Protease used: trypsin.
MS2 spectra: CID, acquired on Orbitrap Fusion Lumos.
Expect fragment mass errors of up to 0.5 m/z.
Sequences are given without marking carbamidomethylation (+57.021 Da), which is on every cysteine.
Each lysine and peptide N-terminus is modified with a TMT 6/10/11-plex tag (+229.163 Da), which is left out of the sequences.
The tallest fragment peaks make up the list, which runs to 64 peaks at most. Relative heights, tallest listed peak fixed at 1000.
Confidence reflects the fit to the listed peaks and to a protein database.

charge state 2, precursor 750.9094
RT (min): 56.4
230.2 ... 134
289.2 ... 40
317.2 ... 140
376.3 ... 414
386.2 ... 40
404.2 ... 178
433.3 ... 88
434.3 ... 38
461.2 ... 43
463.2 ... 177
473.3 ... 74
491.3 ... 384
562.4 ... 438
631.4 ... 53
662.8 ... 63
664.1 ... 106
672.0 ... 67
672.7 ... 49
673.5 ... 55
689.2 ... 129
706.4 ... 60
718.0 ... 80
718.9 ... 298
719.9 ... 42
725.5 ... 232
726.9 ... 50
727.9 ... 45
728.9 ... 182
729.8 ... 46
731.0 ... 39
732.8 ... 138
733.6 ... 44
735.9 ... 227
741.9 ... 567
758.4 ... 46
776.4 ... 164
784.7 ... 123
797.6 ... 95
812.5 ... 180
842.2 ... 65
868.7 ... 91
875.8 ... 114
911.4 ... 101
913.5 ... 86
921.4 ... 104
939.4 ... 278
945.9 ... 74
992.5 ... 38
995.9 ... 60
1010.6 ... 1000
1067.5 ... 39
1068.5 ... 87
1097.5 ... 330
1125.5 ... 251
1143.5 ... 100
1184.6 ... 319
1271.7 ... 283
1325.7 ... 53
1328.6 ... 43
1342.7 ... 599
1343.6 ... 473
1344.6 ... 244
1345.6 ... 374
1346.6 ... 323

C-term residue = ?
K, that is, lysine.

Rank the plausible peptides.
* SSSPTSYWK (99%)

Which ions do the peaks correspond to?
y6 1010.6 | precursor-H2O^2+ 741.9 | y2 562.4 | y1 or a2 376.3 | b3 491.3 | y7 1097.5 | y8 1184.6 | b7 939.4 | b8 1125.5 | y3 725.5 | y4 812.5 | b2 404.2 | a3 463.2 | b6 776.4 | b1 317.2 | b5 689.2 | b7-H2O 921.4 | a7 911.4 | y5 913.5 | b3-H2O 473.3 | b6-H2O 758.4 | a1 289.2 | b2-H2O 386.2 | y6-H2O 992.5

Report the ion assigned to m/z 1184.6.
m/z: 1184.6 | Ion: y8 | Description: the last 8 residues (SSPTSYWK), charge 1+